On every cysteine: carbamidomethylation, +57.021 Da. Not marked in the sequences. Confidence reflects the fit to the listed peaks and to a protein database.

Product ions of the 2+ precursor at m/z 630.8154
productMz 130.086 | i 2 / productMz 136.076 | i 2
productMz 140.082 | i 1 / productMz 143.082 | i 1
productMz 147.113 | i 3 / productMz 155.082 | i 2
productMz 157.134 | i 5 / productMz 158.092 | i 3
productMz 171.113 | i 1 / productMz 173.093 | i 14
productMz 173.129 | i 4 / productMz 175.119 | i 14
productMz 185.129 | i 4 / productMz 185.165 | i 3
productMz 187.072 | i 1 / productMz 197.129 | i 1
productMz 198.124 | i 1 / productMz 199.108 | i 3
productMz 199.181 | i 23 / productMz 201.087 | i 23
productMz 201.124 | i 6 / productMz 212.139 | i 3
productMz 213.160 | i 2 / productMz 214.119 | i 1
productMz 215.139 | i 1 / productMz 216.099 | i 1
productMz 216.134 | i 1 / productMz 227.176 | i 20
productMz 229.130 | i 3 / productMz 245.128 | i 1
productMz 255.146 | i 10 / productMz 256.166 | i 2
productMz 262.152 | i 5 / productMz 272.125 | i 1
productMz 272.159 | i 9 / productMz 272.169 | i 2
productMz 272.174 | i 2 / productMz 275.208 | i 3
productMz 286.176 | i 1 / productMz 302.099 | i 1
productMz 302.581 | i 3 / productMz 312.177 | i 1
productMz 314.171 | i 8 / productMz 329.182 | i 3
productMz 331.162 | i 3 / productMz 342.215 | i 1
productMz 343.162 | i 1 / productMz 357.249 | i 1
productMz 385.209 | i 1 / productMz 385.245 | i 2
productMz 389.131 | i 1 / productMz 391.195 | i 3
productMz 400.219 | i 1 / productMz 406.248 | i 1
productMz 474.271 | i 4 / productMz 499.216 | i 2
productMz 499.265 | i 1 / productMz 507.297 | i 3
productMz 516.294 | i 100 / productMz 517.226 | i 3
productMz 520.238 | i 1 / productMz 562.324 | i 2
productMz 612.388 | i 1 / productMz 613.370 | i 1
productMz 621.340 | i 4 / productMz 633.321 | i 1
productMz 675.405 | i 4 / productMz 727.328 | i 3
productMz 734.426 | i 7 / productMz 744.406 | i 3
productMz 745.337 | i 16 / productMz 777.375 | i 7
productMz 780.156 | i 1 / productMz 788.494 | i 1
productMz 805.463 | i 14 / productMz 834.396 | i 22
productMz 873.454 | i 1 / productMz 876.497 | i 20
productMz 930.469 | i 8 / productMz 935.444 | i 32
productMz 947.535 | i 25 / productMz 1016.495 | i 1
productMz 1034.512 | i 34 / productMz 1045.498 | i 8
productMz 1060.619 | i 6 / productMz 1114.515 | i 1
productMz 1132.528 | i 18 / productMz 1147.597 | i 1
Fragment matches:
175.12 → y1 +R
272.17 → y2 +P
516.29 → y4 +PF
744.41 → y6 +ID
873.45 → y7 +E
930.47 → y8 +G
1045.50 → y9 +N[Deamidated]
1132.53 → y10 +S
216.13 → b2 +KS
331.16 → b3 +N[Deamidated]
517.23 → b5 +GE
745.34 → b7 +ID
158.09 → y1-17
255.15 → y2-17
499.27 → y4-17
1114.52 → y10-18
198.12 → b2-18
199.11 → b2-17
499.22 → b5-18
727.33 → b7-18
302.10 → int. N[Deamidated]GE
389.13 → int. SN[Deamidated]GE
Hits:
1) KSN[Deamidated]GEIDPFPR	firm
Mods: deamidation on N3
Chemical formula: C55H85N15O19
Monoisotopic mass: 1259.6146 Da
Precursor mass error: +1.3 ppm
Matched intensity: 35%
From protein: Probable bifunctional methylthioribulose-1-phosphate dehydratase/enolase-phosphatase E1 (KK1_014275, A0A151SVM5)
Position in protein: 271-281
Measured neutral mass: 1259.616 Da
Order not shown by the fragments: I6-D7, P8-F9

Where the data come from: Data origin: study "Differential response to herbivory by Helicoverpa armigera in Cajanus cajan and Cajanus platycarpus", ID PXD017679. Source species: Cajanus cajan. Sample conditions: material: leaf. Protease used: trypsin. Analysis was carried out on Q Exactive HF.